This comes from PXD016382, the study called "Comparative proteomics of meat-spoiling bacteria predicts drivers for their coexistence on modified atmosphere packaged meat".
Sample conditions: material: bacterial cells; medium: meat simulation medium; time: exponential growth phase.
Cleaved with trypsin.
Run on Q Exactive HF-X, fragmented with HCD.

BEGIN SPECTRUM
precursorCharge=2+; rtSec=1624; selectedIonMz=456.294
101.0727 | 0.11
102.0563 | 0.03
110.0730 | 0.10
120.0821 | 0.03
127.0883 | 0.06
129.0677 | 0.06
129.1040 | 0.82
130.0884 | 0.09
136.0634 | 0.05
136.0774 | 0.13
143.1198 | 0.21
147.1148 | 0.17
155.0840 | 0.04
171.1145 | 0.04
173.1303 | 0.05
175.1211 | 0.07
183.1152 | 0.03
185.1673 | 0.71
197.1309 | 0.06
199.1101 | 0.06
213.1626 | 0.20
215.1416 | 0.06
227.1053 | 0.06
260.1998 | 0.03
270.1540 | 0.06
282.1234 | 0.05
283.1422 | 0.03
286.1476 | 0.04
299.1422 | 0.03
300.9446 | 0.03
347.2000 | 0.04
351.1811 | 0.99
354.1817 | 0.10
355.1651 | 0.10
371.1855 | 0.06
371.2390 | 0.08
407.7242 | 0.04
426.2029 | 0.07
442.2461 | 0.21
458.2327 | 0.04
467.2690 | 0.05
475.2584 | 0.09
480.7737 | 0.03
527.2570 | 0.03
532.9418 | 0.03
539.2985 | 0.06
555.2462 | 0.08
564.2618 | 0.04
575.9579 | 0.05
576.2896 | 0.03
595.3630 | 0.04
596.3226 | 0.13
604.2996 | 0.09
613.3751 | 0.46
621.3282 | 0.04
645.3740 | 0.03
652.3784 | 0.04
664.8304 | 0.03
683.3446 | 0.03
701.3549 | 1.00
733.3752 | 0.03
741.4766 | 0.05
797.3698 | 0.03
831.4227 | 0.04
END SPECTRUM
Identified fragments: y1 +K at 147.1148 | y2 +I at 260.1998 | y6 at 613.3751 | y7 +K at 741.4766 | y7^2 at 371.2390 | b2 +GL at 171.1145 | b7 at 652.3784 | y1-18 at 129.1040 | y1-17 at 130.0884 | a2 at 143.1198
Proposed sequence: GLKPNAAIK
How sure: almost certain, 98%
Monoisotopic mass: 910.5600 Da | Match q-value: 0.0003 | Species: Leuconostoc gasicomitatum | Precursor neutral mass: 910.573 Da